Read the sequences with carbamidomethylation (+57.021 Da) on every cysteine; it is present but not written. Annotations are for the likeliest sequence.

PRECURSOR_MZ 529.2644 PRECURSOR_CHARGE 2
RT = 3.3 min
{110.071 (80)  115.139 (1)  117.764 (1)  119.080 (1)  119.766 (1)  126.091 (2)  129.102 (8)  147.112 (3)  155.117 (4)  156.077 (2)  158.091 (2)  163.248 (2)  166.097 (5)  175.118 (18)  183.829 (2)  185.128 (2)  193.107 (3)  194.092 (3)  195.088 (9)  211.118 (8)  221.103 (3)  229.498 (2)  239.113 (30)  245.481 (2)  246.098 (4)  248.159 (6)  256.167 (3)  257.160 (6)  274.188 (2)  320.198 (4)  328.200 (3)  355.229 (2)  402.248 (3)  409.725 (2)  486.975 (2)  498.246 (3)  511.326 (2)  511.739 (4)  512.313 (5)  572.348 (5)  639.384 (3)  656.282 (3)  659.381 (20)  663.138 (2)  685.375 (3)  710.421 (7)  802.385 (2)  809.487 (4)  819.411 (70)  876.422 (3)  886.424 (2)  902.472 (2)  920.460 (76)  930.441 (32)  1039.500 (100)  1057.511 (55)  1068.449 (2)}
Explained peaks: y1 175.118 | y2 274.188 | y3 402.248 | y5 572.348 | y6 659.381 | y7 819.411 | y8 920.460 | b2 239.113 | b6 656.282 | y1-NH3 158.091 | y2-NH3 257.160 | y7-NH3 802.385 | b2-H2O 221.103 | a2 211.118 | H immonium 110.071
Peptide matches:
1) HTCSGLQVR (99%)
Monoisotopic mass: 1056.5135 Da
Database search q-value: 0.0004
Observed mass: 1056.514 Da

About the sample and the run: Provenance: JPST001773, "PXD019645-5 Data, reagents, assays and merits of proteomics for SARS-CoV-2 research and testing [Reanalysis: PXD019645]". Peptides were generated by digestion with trypsin. Analysis was carried out on Orbitrap Fusion Lumos.